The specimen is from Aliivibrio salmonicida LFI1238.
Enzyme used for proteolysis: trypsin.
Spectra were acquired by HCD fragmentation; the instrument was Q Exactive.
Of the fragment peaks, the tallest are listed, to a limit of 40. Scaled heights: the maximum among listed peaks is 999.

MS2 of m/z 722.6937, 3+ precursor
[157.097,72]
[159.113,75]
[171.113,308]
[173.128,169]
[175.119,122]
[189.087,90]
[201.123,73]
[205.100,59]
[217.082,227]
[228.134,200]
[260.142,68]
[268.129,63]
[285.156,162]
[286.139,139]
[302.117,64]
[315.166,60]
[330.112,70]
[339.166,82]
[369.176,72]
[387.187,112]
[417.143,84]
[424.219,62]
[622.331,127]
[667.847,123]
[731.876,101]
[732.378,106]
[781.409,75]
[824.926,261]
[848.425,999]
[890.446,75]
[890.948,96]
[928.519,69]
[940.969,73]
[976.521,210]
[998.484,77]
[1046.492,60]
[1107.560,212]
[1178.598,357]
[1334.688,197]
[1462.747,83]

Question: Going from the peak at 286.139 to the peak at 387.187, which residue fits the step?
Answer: Gap of 101.048 observed, consistent with residue mass 101.048 for threonine (T).

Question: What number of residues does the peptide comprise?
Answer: The peptide is 20 residues long.

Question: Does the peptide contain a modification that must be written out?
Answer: No, there is none to report.

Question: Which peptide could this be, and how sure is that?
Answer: GLDTMSVQGVAMKPEATQFR
Probability correct: 0.99
Could also be: n/a

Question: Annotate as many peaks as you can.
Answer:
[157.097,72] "internal-GV"
[159.113,75] "n/a"
[171.113,308] "b2"
[173.128,169] "n/a"
[175.119,122] "y1"
[189.087,90] "internal-DT-CO"
[201.123,73] "n/a"
[205.100,59] "n/a"
[217.082,227] "internal-DT"
[228.134,200] "internal-VQ"
[260.142,68] "internal-MK"
[268.129,63] "b3-H2O"
[285.156,162] "internal-VQG"
[286.139,139] "b3"
[302.117,64] "n/a"
[315.166,60] "internal-SVQ"
[330.112,70] "n/a"
[339.166,82] "n/a"
[369.176,72] "b4-H2O"
[387.187,112] "b4"
[417.143,84] "n/a"
[424.219,62] "n/a"
[622.331,127] "y5"
[667.847,123] "y12++"
[731.876,101] "y13++"
[732.378,106] "y13++ M+1"
[781.409,75] "y14++"
[824.926,261] "y15++"
[848.425,999] "y7"
[890.446,75] "y16++"
[890.948,96] "y16++ M+1"
[928.519,69] "n/a"
[940.969,73] "y17++"
[976.521,210] "y8"
[998.484,77] "y18++"
[1046.492,60] "n/a"
[1107.560,212] "y9"
[1178.598,357] "y10"
[1334.688,197] "y12"
[1462.747,83] "y13"

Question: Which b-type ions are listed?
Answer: b2, b3 and b4.

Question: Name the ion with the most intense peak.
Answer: Peak at m/z 848.425, assigned y7: the last 7 residues (PEATQFR), charge 1+.